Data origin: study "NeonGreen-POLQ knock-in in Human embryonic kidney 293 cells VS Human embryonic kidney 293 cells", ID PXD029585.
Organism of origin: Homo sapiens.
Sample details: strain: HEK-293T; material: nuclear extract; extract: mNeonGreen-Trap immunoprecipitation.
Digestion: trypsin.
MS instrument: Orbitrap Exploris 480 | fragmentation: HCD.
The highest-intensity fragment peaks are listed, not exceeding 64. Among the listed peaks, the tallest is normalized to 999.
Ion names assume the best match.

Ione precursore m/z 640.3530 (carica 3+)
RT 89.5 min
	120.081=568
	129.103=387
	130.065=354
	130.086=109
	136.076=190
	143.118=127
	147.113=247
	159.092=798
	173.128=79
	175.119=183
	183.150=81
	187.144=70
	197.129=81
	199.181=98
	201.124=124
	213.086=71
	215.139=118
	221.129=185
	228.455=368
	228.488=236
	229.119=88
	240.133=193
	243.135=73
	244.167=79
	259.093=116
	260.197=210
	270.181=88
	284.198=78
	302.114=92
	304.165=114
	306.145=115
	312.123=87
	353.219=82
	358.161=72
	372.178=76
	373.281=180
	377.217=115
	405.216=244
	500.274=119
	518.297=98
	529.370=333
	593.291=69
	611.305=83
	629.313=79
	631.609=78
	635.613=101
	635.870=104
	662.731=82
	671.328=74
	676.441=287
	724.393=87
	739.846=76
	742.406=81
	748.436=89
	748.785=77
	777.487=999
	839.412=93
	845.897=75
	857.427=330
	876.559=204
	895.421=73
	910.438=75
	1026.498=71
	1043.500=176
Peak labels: 147.113 [y1], 260.197 [y2], 373.281 [y3], 187.144 [y3 2+], 529.370 [y5], 676.441 [y6], 777.487 [y7], 876.559 [y8], 500.274 [b4], 629.313 [b5], 742.406 [b6], 857.427 [b7], 1043.500 [b8], 129.103 [y1-H2O], 130.086 [y1-NH3], 240.133 [b2-H2O], 353.219 [b3-H2O], 611.305 [b5-H2O], 724.393 [b6-H2O], 839.412 [b7-H2O], 173.128 [int. VT-CO], 201.124 [int. VT], 215.139 [int. LE-CO], 229.119 [int. ID], 243.135 [int. LE], 259.093 [int. EE], 270.181 [int. GVI], 302.114 [int. DW], 304.165 [int. FGV], 306.145 [int. TFG], 358.161 [int. EID], 372.178 [int. LEE], 405.216 [int. VTFG], 120.081 [F immonium], 159.092 [W immonium]
Suggested sequence: EKLEEIDWVTFGVILK
Reliability: 99%
Competing matches: nothing close
Mods: none; Formula: C91H143N19O26; Error: -4.2 ppm; Intensity explained: 67%; From protein: Protein MCM10 homolog (MCM10, Q7L590); Residues: 287-302; Species: Homo sapiens; Precursor neutral mass: 1918.037 Da